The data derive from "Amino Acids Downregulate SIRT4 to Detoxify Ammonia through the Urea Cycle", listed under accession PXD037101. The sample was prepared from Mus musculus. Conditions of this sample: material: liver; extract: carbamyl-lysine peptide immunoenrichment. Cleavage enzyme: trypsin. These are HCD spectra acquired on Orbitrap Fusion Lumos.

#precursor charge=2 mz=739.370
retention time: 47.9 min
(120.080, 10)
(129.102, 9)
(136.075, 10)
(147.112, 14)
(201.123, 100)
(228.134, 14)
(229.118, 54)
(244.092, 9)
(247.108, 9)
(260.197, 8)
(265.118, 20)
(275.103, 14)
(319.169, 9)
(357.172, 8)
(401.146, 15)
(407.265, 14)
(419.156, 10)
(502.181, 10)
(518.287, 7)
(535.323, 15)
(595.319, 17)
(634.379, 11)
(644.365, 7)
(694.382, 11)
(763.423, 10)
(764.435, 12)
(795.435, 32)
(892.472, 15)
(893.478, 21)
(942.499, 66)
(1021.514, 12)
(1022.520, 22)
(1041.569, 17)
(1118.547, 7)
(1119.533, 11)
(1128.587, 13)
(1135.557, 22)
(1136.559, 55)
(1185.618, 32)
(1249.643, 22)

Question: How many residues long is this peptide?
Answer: It has 13 residues.

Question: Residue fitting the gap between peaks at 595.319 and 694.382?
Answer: The gap equals 99.063 and corresponds to valine (V), which has a residue mass of 99.068.

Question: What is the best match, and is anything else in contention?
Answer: EYGSVFTVYLGSR
Conf.: firm, 99%
Not ruled out: none

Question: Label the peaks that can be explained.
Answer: 120.080 = imm F, 136.075 = imm Y, 265.118 = a2, 275.103 = b2-H2O, 319.169 = y3, 419.156 = b4-H2O, 595.319 = y5, 694.382 = y6, 795.435 = y7, 942.499 = y8, 1041.569 = y9, 1128.587 = y10, 1185.618 = y11

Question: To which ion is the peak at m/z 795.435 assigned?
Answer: The signal at m/z 795.435 is annotated y7: the last 7 residues (TVYLGSR), charge 1+.

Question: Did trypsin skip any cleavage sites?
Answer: No, none.